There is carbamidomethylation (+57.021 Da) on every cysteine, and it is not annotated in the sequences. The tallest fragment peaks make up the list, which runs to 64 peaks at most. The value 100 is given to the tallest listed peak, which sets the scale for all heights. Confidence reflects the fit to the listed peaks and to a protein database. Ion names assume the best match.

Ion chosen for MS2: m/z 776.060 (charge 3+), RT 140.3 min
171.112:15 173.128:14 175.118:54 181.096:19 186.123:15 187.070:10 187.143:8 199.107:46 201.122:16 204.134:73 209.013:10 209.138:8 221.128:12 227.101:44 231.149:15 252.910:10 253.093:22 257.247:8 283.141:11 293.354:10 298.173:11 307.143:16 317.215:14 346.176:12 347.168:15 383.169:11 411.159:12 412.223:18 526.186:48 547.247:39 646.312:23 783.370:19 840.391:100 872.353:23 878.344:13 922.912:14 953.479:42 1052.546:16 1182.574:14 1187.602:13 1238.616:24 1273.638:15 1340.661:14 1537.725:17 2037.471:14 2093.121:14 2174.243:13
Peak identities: y1 at 175.118 | int PTV at 298.173 | int TFP at 346.176 | y3 at 347.168 | y5 at 547.247 | y6 at 646.312 | y7 at 783.370 | y8 at 840.391 | y9 at 953.479 | y10 at 1052.546 | y12 at 1238.616
Candidate: KTFPTVN[Deamidated]PTTGEVIGHVAEGDR
Conf.: favoured
Alternative assignments: KTFPTVNPTTGEVIGHVAEGDR isolated at M+1, outside chance
Taxon: Homo sapiens
Neutral mass: 2325.158 Da

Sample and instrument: The sample was obtained from Homo sapiens. Experimental condition: material: ectopic endometriotic stromal cells; method: SILAC spike-in standard, Q Exactive LC-MS/MS. Protein cleavage by trypsin. Fragmentation used: HCD.